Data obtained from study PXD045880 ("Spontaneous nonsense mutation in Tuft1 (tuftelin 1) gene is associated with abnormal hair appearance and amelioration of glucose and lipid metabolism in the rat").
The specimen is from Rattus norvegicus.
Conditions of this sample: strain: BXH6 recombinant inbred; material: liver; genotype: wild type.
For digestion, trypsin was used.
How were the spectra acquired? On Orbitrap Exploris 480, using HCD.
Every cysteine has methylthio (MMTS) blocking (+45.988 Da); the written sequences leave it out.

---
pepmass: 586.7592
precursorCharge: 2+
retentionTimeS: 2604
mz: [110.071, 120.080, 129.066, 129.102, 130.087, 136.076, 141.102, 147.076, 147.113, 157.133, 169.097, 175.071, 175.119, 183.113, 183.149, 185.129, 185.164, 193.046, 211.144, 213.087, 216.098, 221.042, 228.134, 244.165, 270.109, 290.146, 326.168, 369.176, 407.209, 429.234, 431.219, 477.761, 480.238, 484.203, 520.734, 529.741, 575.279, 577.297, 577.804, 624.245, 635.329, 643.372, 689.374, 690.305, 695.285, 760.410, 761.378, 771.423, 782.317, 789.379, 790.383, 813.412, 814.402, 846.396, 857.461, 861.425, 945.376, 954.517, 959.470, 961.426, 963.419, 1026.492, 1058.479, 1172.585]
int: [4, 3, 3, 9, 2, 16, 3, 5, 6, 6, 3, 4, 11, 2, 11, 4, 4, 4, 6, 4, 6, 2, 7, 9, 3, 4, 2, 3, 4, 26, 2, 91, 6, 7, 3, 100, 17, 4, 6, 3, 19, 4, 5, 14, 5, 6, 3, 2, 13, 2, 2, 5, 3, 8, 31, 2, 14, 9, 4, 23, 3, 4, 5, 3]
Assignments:
147.113  y1
624.245  y5
695.285  y6
782.317  y7
945.376  y8
129.066  b2
228.134  b3
129.102  y1-H2O
130.087  y1-NH3
136.076  Imm-Y
Proposed sequence: AGVYSACQEAK - probable, 90%
Formula: C48H77N13O17S2; Monoisotopic mass: 1171.5002 Da; Intensity explained: 13%; Bond coverage: 6 of 10; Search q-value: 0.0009; Measured neutral mass: 1171.504 Da